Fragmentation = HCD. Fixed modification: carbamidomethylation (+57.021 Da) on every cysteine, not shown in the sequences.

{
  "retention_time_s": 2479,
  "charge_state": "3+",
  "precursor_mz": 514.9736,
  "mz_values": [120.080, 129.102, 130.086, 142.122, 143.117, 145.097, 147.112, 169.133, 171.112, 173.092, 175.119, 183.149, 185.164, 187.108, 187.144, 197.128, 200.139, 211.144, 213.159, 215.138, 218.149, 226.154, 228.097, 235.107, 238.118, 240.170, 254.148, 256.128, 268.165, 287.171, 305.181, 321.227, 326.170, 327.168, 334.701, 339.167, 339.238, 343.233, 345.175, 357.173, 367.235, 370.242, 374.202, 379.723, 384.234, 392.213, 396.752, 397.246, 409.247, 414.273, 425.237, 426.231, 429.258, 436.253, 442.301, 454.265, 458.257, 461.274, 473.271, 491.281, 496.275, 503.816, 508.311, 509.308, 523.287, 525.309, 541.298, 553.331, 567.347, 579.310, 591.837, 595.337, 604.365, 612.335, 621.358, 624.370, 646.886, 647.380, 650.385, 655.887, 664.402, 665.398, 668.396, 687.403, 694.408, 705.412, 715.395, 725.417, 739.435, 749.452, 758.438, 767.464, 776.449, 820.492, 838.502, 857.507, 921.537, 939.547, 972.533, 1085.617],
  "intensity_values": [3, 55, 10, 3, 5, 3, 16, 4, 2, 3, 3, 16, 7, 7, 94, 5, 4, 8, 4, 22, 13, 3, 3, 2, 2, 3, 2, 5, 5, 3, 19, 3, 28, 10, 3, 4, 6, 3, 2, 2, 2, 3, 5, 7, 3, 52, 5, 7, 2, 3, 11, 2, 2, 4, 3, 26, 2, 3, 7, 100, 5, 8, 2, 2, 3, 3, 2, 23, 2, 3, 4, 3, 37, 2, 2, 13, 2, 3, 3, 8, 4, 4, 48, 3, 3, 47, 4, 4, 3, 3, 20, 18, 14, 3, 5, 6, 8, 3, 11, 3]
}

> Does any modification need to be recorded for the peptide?
The answer is no.

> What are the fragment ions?
y5 at 491.28; a2 at 187.14; y1-H2O at 129.10; y4 at 392.21; b6 at 668.40; y7 at 705.41; y6 at 604.37; int PLD at 326.17; int KPLD at 454.27; b2 at 215.14; y8-H2O at 758.44; y3 at 305.18; b7 at 767.46; y1 at 147.11; int PL-CO at 183.15; y8 at 776.45; y2 at 218.15; y10-H2O at 972.53; int PLDV at 425.24; y1-NH3 at 130.09; y13-H2O++ at 655.89; int PL at 211.14; b9-H2O at 921.54; y8-H2O++ at 379.72; int VS at 187.11; int IV-CO at 185.16; y5-H2O at 473.27; int IKP at 339.24; y9-H2O at 857.51; b2-H2O at 197.13; int VA-CO at 143.12; y4-H2O at 374.20; b8 at 838.50; int PLDVA at 496.28; y12-H2O++ at 591.84; int IV at 213.16; y2-H2O at 200.14; b6-H2O at 650.39; b6++ at 334.70; int KP at 226.15; b9-H2O++ at 461.27; y11-H2O at 1085.62; y7-H2O at 687.40; b3 at 343.23; int AT at 173.09; b7++ at 384.23; y3-H2O at 287.17; b8-H2O at 820.49; b9 at 939.55; b7-H2O at 749.45; int AT-CO at 145.10; int VSSA at 345.18; b11-H2O++ at 567.35; int VA at 171.11; y9-H2O++ at 429.26

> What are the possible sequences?
- TIKPLDVATIVSSAK: 0.99

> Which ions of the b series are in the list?
b2, b3, b6, b7, b8 and b9.

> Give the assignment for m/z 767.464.
Peak m/z 767.464 -> b7: the first 7 residues (TIKPLDV), charge 1+.